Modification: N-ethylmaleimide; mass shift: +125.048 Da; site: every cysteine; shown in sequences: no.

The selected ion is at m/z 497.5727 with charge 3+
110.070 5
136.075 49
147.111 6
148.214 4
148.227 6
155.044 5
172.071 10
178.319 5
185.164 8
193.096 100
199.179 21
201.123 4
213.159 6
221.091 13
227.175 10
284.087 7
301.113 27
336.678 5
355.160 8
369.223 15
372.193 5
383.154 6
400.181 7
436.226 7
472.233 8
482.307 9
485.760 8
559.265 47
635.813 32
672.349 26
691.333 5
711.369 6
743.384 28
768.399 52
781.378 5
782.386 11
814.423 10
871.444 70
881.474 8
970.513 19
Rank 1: GYGNEVGAAISGHMK
P(correct): 0.99
Calculated monoisotopic mass: 1489.6984 Da
Mass error: -1.4 ppm
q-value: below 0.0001
Measured neutral mass: 1489.696 Da
Cleavage: one end was not made by the enzyme
Residues whose order the peaks leave open: G1-Y2, G3-E5, G12-M14
Identified fragments:
- 110.070: immonium H
- 136.075: immonium Y
- 147.111: y1
- 172.071: internal GN
- 193.096: a2
- 201.123: internal IS
- 221.091: b2
- 301.113: internal GNE
- 336.678: y6²⁺
- 372.193: y7²⁺
- 400.181: internal GNEV
- 436.226: y9²⁺
- 472.233: y4
- 485.760: y10²⁺
- 559.265: y5
- 635.813: y13²⁺
- 672.349: y6
- 743.384: y7
- 814.423: y8
- 871.444: y9
- 970.513: y10

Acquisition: Species in the dataset: Yarrowia lipolytica and Rhodotorula toruloides. Recorded for this sample: strain: IFO0880; material: cells; method: label-free data-dependent acquisition, Orbitrap Fusion Lumos. The protease here was trypsin. The data were collected using HCD fragmentation.